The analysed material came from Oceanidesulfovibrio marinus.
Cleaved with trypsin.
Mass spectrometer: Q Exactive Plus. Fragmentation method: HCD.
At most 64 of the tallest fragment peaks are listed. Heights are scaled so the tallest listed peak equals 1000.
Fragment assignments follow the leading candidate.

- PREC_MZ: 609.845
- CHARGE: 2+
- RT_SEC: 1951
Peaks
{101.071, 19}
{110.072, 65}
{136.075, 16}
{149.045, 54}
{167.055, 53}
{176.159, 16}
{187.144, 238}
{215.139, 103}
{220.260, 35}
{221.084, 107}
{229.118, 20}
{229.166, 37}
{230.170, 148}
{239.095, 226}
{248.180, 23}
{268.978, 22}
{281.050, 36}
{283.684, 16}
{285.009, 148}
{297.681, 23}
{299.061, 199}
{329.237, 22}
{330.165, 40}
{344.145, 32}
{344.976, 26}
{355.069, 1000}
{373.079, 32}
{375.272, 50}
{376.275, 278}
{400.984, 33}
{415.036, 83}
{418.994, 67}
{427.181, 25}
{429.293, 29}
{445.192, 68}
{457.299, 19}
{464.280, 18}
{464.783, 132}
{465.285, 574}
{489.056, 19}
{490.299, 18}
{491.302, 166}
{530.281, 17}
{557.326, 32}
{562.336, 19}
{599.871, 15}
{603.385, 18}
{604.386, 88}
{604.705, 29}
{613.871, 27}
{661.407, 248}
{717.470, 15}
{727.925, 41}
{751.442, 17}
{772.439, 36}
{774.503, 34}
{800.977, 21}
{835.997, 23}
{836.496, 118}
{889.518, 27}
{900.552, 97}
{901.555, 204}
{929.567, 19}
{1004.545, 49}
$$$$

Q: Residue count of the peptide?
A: The peptide is 9 residues long.

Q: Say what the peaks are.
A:
ion	m/z
y1+ +K(+229.16)	376.275
y2+ +D	491.302
y3+ +L	604.386
y4+ +G	661.407
y6+ +DL	889.518
y7+ +D	1004.545
b2+ +TL	215.139
b3+ +D	330.165
b4+ +D	445.192
b4-H2O+	427.181
a2+	187.144
LDD internal	344.145
cleaved tag	230.170

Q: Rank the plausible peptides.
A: TLDDLGLDK(+229.16) (very strong, 99%)

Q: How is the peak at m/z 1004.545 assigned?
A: At m/z 1004.545 the ion is y7+, which denotes the last 7 residues (DDLGLDK), charge 1+.

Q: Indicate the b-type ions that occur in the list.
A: b2, b3 and b4.